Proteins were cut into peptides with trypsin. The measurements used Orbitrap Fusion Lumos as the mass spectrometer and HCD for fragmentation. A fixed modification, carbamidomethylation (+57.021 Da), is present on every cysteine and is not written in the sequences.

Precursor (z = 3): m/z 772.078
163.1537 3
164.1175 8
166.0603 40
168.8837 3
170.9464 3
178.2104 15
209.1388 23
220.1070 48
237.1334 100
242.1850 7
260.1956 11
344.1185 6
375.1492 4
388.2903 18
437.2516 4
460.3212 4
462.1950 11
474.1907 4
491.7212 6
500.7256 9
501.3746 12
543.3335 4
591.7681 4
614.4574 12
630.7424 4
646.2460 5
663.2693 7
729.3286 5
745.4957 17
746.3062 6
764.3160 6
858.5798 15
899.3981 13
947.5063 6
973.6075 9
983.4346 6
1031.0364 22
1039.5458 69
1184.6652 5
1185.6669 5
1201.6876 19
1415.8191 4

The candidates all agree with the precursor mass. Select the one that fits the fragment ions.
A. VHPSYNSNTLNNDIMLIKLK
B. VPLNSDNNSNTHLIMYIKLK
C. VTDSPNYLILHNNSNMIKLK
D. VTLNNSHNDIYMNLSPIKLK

A, peptide VHPSYNSNTLNNDIMLIKLK. Match counts for b and y ions: 14 for A, 3 for B, 3 for C and 3 for D.

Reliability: near certain
Peak identities: 260.1956 is y2 | 388.2903 is y3 | 501.3746 is y4 | 614.4574 is y5 | 745.4957 is y6 | 858.5798 is y7 | 973.6075 is y8 | 1201.6876 is y10 | 1415.8191 is y12 | 947.5063 is y16++ | 1039.5458 is y18++ | 237.1334 is b2 | 899.3981 is b8 | 500.7256 is b9++ | 242.1850 is y2-H2O | 1184.6652 is y10-NH3 | 1031.0364 is y18-NH3++ | 491.7212 is b9-H2O++ | 209.1388 is a2 | 344.1185 is internal NND | 462.1950 is internal PSYN | 663.2693 is internal PSYNSN | 1185.6669 is y10-NH3 isotope